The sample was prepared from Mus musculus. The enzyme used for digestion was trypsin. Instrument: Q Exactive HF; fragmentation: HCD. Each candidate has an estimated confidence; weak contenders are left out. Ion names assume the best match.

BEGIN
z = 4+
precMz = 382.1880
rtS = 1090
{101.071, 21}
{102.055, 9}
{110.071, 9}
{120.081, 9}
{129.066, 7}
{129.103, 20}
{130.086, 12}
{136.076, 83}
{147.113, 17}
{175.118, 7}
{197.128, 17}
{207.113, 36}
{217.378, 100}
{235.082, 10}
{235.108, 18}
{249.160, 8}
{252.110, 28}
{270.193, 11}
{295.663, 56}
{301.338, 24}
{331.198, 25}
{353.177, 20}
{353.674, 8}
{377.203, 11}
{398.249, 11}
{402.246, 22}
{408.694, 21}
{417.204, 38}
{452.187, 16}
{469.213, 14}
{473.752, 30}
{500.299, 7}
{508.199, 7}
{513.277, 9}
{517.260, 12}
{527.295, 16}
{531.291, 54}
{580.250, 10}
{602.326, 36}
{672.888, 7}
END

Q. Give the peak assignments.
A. 175.118 (y1 +R); 295.663 (y4 2+ +MRQ); 353.177 (y5 2+ +D); 417.204 (y6 2+ +Q); 473.752 (y7 2+ +I); 252.110 (b2 +NH); 452.187 (b4 +EA); 580.250 (b5 +Q); 408.694 (y6-NH3 2+); 235.082 (b2-NH3); 101.071 (immonium Q); 102.055 (immonium E); 110.071 (immonium H)

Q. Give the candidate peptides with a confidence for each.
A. NHEAQIQDMRQR
Confidence in the match: 0.99
Looks chimeric with: RIQEVGEPSK/3 at m/z 381.54, with 147.113 (y1); 270.193 (b2); 331.198 (y3); 398.249 (b3); 517.260 (y5); 527.295 (b4)